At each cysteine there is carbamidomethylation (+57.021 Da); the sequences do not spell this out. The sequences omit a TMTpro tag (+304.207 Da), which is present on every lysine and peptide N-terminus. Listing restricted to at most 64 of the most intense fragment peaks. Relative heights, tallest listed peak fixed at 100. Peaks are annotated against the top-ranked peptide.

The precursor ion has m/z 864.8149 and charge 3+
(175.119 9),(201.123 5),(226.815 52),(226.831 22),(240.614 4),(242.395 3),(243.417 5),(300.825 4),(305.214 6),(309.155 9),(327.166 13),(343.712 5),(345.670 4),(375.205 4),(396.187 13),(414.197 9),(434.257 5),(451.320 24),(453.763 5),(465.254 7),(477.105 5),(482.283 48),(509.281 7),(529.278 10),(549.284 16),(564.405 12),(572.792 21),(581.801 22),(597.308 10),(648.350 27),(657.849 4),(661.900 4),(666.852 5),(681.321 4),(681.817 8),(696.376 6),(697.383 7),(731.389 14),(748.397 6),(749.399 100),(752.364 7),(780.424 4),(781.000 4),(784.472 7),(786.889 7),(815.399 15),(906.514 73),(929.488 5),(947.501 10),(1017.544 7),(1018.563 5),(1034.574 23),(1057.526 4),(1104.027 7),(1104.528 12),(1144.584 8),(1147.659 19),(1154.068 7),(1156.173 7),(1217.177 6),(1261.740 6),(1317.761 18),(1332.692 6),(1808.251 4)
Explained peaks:
749.40  b4+
906.51  y8+
482.28  y4+
648.35  b3+
1034.57  y9+
1147.66  y10+
1317.76  y12+
549.28  b2+
731.39  b4-H2O+
327.17  internal PTQ
947.50  b6+
597.31  y5+
414.20  internal PTQS
175.12  y1+
309.16  internal PTQ-H2O
1144.58  b8-H2O+
509.28  y9-NH3++
1017.54  y9-NH3+
465.25  y4-NH3+
1332.69  b10+
305.21  cleaved tag
696.38  y6+
929.49  b6-H2O+
453.76  y8++
434.26  b1+
201.12  internal VT
Rank 1: EDVTPTQSLGLLQPLVDHGIR [very strong, 99%]
PTMs: only the fixed ones
Chemical formula: C108[13C]7H191N29[15N]2O36
Precursor error: -0.6 ppm
Bonds covered: 14 of 20
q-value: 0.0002
Protein match: Putative helicase/SNF2 family domain protein (Bd1666, Q6MMG5)
Location: 683-703
Taxon: Bdellovibrio bacteriovorus
Measured neutral mass: 2591.423 Da
Order not shown by the fragments: P5-T6, Q7-L9, P14-L15, H18-I20

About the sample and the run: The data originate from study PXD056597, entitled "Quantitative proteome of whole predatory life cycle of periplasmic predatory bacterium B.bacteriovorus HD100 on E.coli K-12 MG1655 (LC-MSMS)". The biological material was derived from Bdellovibrio bacteriovorus HD100. Sample details: strain: HD100 and K-12 MG1655; material: cell pellet; genotype: wild type; medium: Ca/HEPES buffer. Peptides were generated by digestion with trypsin. Acquired on Orbitrap Fusion Lumos.